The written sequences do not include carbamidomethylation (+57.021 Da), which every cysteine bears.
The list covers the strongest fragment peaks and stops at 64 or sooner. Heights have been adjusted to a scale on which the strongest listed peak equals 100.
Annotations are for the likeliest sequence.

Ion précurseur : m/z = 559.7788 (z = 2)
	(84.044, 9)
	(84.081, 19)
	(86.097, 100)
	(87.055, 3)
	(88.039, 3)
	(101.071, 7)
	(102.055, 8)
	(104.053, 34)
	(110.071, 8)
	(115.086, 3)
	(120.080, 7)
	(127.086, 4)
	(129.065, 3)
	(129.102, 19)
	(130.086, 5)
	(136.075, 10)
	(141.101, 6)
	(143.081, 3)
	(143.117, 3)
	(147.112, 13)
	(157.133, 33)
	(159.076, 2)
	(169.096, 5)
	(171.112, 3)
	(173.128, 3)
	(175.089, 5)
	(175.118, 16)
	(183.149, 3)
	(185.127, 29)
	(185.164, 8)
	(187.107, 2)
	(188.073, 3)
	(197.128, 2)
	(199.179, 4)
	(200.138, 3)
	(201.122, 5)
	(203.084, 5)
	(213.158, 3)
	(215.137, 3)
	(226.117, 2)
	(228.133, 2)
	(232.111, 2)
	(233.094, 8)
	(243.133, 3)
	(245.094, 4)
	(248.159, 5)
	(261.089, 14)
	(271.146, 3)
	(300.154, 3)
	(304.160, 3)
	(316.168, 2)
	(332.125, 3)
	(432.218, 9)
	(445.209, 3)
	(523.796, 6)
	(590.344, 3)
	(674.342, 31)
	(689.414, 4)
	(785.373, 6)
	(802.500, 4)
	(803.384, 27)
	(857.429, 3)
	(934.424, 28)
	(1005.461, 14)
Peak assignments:
* 175.118 = y1 +R
* 304.160 = y2 +E
* 432.218 = y3 +Q
* 674.342 = y5 +LE
* 803.384 = y6 +E
* 934.424 = y7 +M
* 1005.461 = y8 +A
* 185.127 = b2 +LA
* 316.168 = b3 +M
* 445.209 = b4 +E
* 785.373 = y6-H2O
* 157.133 = a2
* 175.089 = AM-CO internal
* 203.084 = AM internal
* 215.137 = EL-CO internal
* 233.094 = ME-CO internal
* 243.133 = EL internal
* 261.089 = ME internal
* 332.125 = AME internal
* 84.044 = E-H2O immonium
* 86.097 = L/I immonium
* 101.071 = Q immonium
* 102.055 = E immonium
* 104.053 = M immonium
Rank 1: LAMELEQER
P(correct): 99%
Could also be: -
Modified residues: none
Monoisotopic mass: 1117.5438 Da
Explained intensity: 67%
Cleavages seen: 7 of 8
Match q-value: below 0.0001
Protein: Radixin-like (LOC115577265, A0A671W4A2)
Position in protein: 397-405
Observed mass: 1117.543 Da
Residues the ladder does not order: L5-E6

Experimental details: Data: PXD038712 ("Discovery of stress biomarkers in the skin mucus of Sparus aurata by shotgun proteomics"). Source species: Sparus aurata. The sample: material: skin mucus; treatment: hypoxia. The digestion used trypsin. Note that the instrument was Q Exactive.